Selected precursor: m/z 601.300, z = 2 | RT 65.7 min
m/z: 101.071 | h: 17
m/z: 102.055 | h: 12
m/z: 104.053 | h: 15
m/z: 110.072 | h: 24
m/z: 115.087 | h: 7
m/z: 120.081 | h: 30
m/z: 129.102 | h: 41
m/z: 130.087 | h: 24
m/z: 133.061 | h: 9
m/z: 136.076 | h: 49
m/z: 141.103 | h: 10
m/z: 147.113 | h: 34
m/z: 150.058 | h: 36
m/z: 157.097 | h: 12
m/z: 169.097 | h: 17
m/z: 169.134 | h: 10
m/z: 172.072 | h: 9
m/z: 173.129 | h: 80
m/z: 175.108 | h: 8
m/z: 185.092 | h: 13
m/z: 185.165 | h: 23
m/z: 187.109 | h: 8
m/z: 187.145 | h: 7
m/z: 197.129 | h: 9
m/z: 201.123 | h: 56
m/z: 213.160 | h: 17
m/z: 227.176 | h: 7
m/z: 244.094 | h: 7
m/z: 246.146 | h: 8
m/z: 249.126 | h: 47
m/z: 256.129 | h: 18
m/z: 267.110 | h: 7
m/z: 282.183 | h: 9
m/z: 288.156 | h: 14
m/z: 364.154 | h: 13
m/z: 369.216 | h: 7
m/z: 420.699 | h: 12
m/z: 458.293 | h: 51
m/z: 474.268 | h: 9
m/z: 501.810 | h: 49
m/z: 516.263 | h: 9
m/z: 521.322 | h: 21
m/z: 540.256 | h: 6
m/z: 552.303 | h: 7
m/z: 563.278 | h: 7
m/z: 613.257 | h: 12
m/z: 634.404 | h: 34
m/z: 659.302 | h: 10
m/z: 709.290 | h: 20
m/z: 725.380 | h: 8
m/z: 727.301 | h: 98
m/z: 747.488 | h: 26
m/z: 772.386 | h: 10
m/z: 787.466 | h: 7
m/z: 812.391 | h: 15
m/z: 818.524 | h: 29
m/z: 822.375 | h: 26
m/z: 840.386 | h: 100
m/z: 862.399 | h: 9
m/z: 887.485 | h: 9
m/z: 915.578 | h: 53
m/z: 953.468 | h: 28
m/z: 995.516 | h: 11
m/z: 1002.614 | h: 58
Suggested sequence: EHSSTANIIVM
Chance of being right: 99%
Chemical formula: C50H84N14O18S
Calculated monoisotopic mass: 1200.5809 Da
Explained intensity: 32%
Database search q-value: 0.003
From protein: Solute carrier family 12 member 2 (Slc12a2, P55012)
Residues: 1151-1161
Cleavage: one end was not made by the enzyme
Residues whose order the peaks leave open: E1-H2, S3-A6
Fragment assignments: 102.055 is a1, 104.053 is Imm-M, 110.072 is Imm-H, 150.058 is y1, 249.126 is y2, 267.110 is b2, 364.154 is b7^2, 420.699 is b8^2, 613.257 is b6, 709.290 is b7-H2O, 727.301 is b7, 812.391 is a8, 822.375 is b8-H2O, 840.386 is b8, 953.468 is b9

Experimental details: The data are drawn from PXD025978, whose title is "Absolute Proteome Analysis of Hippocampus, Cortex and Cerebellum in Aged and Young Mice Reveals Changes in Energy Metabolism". In terms of species, the sample is from Mus musculus. Conditions of this sample: strain: C57BL/10J; extract: SDS lysate, MED FASP LysC and trypsin digest. Protease: trypsin. How were the spectra acquired? On Q Exactive HF, using HCD.